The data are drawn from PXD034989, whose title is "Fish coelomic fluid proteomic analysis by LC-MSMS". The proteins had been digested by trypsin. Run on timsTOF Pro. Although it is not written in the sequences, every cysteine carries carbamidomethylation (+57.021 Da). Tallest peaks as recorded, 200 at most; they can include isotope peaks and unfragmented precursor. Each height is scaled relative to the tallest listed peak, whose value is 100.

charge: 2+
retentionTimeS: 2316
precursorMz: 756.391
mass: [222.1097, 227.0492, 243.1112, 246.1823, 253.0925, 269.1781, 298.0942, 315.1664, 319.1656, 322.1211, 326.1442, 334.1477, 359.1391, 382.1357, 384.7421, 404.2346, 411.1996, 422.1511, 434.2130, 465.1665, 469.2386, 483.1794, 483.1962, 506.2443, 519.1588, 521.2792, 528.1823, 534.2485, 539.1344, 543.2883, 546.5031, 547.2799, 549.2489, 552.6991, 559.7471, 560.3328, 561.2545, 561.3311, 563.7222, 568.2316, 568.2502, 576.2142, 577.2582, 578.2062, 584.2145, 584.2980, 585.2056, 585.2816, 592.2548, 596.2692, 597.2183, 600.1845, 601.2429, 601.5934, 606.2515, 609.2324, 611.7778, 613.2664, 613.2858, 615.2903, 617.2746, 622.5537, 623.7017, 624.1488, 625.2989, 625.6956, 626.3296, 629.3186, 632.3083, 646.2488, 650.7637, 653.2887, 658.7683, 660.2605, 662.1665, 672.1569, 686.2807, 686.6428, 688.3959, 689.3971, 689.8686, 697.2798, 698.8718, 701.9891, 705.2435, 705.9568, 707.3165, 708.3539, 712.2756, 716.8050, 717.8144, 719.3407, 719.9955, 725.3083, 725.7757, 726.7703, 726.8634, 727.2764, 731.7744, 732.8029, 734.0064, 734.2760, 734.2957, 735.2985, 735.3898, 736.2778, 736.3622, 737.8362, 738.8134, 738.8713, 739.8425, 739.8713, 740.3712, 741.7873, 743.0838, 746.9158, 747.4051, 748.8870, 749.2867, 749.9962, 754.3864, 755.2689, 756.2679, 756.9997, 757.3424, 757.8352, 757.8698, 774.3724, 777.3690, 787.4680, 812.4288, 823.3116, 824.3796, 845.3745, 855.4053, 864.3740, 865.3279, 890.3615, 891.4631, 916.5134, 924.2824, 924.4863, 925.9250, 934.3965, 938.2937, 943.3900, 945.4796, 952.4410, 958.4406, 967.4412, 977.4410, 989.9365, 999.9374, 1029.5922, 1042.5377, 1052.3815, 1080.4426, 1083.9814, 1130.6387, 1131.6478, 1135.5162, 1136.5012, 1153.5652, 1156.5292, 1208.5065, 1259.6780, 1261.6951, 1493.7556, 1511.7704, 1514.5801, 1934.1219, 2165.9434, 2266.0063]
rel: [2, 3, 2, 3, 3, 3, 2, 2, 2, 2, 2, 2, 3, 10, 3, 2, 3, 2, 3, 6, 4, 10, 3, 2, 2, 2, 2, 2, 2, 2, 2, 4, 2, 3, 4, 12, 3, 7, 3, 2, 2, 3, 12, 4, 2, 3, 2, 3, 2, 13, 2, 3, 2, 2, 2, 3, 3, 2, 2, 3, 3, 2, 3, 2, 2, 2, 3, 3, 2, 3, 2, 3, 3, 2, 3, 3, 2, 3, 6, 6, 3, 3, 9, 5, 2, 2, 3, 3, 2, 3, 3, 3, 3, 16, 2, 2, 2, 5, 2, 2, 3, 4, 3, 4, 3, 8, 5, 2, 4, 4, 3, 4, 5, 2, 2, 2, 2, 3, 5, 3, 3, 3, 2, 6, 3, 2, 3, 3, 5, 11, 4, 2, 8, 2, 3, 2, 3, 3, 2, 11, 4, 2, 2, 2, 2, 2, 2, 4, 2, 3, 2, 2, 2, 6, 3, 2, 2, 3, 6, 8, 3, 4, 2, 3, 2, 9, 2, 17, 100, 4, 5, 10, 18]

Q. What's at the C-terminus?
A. K = lysine.

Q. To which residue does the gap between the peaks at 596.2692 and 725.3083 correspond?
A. The two peaks differ by 129.0391; this matches glutamate (E), residue mass 129.0426.

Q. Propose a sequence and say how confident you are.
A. DHETLEVQNSIVK [confident]

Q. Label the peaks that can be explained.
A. y2 246.1823; y5 560.3328; y6 688.3959; y7 787.4680; y8 916.5134; y9 1029.5922; y10 1130.6387; y11 1259.6780; y12^2 698.8718; b2 253.0925; b3 382.1357; b4 483.1794; b5 596.2692; b6 725.3083; b7 824.3796; b8 952.4410; b10^2 577.2582; y12-H2O^2 689.8686; b4-H2O 465.1665; b10-H2O 1135.5162; b10-NH3 1136.5012; b10-H2O^2 568.2502; parent 1511.7704; internal NSI 315.1664; y5 M+1 561.3311

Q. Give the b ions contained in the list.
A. b2, b3, b4, b5, b6, b7, b8 and b10.

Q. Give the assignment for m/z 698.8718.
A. The identity of the m/z 698.8718 peak is y12^2: the last 12 residues (HETLEVQNSIVK), charge 2+.